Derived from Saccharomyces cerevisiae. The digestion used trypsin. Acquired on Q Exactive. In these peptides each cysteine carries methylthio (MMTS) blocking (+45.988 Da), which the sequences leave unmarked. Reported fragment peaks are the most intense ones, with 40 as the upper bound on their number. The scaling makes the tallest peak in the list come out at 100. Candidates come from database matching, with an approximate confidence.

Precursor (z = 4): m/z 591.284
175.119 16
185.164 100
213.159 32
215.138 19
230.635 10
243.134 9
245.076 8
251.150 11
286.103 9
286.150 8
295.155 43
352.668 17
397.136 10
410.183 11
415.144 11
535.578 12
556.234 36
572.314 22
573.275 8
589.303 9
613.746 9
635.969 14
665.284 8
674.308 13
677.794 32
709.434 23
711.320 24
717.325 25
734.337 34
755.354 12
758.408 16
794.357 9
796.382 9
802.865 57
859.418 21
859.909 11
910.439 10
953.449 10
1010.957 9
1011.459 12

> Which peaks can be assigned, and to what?
175.119 y(1), 230.635 y(3) 2+, 589.303 y(4), 295.155 y(4) 2+, 352.668 y(5) 2+, 410.183 y(6) 2+, 556.234 y(8) 2+, 613.746 y(9) 2+, 677.794 y(10) 2+, 734.337 y(11) 2+, 802.865 y(12) 2+, 535.578 y(12) 3+, 859.418 y(13) 2+, 573.275 y(13) 3+, 953.449 y(15) 2+, 635.969 y(15) 3+, 1010.957 y(16) 2+, 674.308 y(16) 3+, 717.325 y(17) 3+, 213.159 b(2), 286.150 y(2)-H2O, 794.357 y(12)-NH3 2+, 185.164 a(2), 215.138 int TI, 243.134 int LE, 245.076 int ED, 251.150 int IH, 1011.459 y(16) 2+ isotope

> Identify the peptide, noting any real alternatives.
VLEDSTIHIKDYEDDERER, 99%

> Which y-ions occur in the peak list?
y1, y3, y4, y5, y6, y8, y9, y10, y11, y12, y13, y15, y16 and y17.

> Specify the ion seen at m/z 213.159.
Ion: b(2). m/z: 213.159. Corresponds to the first 2 residues (VL), charge 1+.